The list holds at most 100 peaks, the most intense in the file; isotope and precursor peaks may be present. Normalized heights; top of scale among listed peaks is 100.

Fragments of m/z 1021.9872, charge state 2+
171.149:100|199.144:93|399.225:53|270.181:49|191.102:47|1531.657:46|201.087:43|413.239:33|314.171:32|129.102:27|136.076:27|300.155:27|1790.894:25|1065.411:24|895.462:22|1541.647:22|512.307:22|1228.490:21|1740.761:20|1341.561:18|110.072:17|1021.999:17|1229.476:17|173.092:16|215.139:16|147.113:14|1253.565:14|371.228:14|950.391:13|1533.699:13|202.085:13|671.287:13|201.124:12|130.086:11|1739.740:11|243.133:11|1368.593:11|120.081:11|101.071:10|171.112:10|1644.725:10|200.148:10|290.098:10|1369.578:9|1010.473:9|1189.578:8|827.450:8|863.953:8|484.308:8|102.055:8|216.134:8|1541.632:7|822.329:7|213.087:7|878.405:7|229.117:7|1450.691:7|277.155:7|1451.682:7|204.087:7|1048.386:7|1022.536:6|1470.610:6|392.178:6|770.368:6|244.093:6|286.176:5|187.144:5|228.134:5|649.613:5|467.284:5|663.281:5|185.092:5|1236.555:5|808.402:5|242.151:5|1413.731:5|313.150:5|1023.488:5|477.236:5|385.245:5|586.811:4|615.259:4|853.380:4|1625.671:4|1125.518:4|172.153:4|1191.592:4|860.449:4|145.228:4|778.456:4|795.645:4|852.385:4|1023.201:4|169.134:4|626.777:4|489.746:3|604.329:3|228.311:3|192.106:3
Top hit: VVAELYDQDRFNSSDLTA 0.99
Formula: C88H135N23O33
Precursor error: +0.3 ppm
Intensity explained: 62%
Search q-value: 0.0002
Protein match: Poly(U)-binding-splicing factor PUF60-B (puf60b, Q6IQE0)
Organism: Danio rerio
Order taken from the database: F11-N12, S13-L16, T17-A18
Ions assigned:
101.071	imm Q
102.055	imm E
120.081	imm F
136.076	imm Y
171.112	VA internal
171.149	a_2
172.153	a_2 isotope
173.092	y_2-H2O
187.144	LT-CO internal
191.102	y_2
192.106	y_2 isotope
199.144	b_2
200.148	b_2 isotope
201.087	AE internal
201.124	DL-CO internal
215.139	LT internal
229.117	DL internal
243.133	EL internal
244.093	DQ internal
270.181	b_3
277.155	LY internal
286.176	y_3-H2O
290.098	SSD internal
300.155	VAE internal
314.171	AEL internal
371.228	a_4
392.178	LYD internal
399.225	b_4
413.239	VAEL internal
477.236	AELY internal
484.308	a_5
512.307	b_5
878.405	y_15-H2O 2+
1010.473	y_9
1125.518	y_10
1189.578	b_10
1236.555	y_11-NH3
1253.565	y_11
1368.593	y_12
1450.691	b_12
1451.682	b_12 isotope
1531.657	y_13
1644.725	y_14

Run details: The sample was obtained from Danio rerio. Conditions of this sample: material: larval heads. Proteins were digested with trypsin. Instrument = Q Exactive. These are deconvoluted peaks, so an ion of higher charge, the precursor included, can appear at its 1+ m/z.